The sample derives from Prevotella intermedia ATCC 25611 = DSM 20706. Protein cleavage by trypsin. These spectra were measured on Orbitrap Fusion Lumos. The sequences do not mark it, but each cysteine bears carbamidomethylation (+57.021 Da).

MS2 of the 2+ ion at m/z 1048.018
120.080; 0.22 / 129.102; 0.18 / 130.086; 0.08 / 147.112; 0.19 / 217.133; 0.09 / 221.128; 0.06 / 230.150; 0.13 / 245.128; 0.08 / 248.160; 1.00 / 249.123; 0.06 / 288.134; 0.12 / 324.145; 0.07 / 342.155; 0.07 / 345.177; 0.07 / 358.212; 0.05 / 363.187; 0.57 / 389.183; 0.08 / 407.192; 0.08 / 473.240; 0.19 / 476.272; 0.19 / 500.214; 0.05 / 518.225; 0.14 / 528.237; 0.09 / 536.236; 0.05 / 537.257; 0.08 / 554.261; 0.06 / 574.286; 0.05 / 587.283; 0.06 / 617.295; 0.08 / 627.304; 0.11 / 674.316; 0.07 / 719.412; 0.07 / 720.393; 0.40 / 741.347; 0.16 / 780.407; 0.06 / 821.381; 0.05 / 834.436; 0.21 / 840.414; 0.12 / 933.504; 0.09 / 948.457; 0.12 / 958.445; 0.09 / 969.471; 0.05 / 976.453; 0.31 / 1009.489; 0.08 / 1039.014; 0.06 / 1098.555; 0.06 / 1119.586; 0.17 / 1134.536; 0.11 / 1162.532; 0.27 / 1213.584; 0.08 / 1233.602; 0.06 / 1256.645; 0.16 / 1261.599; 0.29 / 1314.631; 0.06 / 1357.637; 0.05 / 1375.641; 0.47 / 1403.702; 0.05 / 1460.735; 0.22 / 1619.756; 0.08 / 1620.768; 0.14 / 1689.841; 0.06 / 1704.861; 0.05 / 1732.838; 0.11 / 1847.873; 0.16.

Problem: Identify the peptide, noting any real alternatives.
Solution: GTFTEVGFHWVDPFINTK - 0.99

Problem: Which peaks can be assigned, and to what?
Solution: 147.11 y1, 248.16 y2, 719.41 y6, 834.44 y7, 933.50 y8, 1119.59 y9, 1256.65 y10, 1403.70 y11, 1460.74 y12, 780.41 y13^2, 407.19 b4, 536.24 b5, 976.45 b9, 1162.53 b10, 1261.60 b11, 1847.87 b16, 129.10 y1-H2O, 130.09 y1-NH3, 230.15 y2-H2O, 345.18 y3-NH3, 288.13 b3-H2O, 389.18 b4-H2O, 518.23 b5-H2O, 617.30 b6-H2O, 674.32 b7-H2O, 821.38 b8-H2O, 958.45 b9-H2O, 948.46 a9, 1134.54 a10, 1233.60 a11, 1039.01 precursor-H2O^2, 217.13 PF-CO internal, 221.13 TF-CO internal, 245.13 PF internal, 249.12 TF internal, 324.15 HW internal, 342.16 GFH internal, 358.21 PFI internal, 473.24 DPFI internal, 528.24 GFHW internal, 120.08 immonium F

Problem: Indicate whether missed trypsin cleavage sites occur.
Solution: Missed sites: 0.

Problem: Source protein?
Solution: Band 7 protein (CTM50_04410, A0A2D3NAA1), residues 86 to 103.

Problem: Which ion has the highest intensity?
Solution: It is y2 at m/z 248.160: the last 2 residues (TK), charge 1+.

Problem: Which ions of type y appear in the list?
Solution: y1, y2, y6, y7, y8, y9, y10, y11, y12 and y13.